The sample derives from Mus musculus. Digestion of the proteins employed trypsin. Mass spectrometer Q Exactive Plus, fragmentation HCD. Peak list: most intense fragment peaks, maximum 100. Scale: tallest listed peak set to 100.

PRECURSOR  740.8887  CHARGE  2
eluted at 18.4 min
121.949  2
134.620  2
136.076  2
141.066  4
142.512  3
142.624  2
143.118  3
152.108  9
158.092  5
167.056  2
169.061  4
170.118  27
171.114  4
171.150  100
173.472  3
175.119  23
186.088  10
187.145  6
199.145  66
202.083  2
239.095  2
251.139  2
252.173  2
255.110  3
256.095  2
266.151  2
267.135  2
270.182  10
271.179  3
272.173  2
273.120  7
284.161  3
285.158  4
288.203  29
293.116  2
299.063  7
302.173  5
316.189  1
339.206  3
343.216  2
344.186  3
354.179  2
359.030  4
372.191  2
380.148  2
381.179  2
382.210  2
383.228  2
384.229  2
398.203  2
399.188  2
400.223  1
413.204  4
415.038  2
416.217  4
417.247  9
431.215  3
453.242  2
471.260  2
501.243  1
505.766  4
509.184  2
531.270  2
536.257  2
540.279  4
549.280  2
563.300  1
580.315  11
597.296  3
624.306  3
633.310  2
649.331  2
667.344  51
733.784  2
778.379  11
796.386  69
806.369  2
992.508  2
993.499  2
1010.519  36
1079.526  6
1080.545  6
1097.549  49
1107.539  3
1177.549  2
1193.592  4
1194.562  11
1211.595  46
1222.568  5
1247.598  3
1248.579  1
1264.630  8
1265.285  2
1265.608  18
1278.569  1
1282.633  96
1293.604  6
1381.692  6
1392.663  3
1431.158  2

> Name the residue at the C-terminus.
The residue is arginine (R).

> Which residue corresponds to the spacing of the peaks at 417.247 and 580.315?
The spacing comes out at 163.068. That corresponds to tyrosine (Y), residue mass 163.063.

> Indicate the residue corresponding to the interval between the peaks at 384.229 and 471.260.
The gap comes to 87.031. The residue that fits is serine (S), residue mass 87.032.

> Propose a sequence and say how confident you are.
VVANSK(+86.04)ESYELR
Est. probability: 90%
Other possibilities: none close

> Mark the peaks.
y1: 175.12
y2: 288.20
y3: 417.25
y4: 580.32
y5: 667.34
y6: 796.39
y7: 1010.52
y7 2+: 505.77
y8: 1097.55
y8 2+: 549.28
y9: 1211.60
y10: 1282.63
y11: 1381.69
b2: 199.15
b3: 270.18
b4: 384.23
b5: 471.26
b10 2+: 597.30
y1-NH3: 158.09
y2-NH3: 271.18
y3-NH3: 400.22
y5-H2O: 649.33
y6-H2O: 778.38
y7-H2O: 992.51
y7-NH3: 993.50
y8-H2O 2+: 540.28
y9-NH3: 1194.56
y10-H2O: 1264.63
y10-NH3: 1265.61
y10-NH3 2+: 633.31
b3-H2O: 252.17
b5-H2O: 453.24
a2: 171.15
internal-VA-CO: 143.12
internal-VA: 171.11
internal-AN: 186.09
internal-NS: 202.08
internal-ANS-H2O: 255.11
internal-ANS: 273.12
internal-SK(+86.04)-H2O: 284.16
internal-VAN: 285.16
internal-YE: 293.12
internal-SK(+86.04): 302.17
internal-K(+86.04)E-CO: 316.19
internal-K(+86.04)E: 344.19
internal-VANS: 372.19
internal-ESY: 380.15
internal-NSK(+86.04)-H2O: 398.20
internal-SK(+86.04)E-H2O: 413.20
internal-NSK(+86.04): 416.22
internal-SK(+86.04)E: 431.22
imm(Y): 136.08

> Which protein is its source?
Large ribosomal subunit protein eL22 (Rpl22, P67984), residues 102 to 113.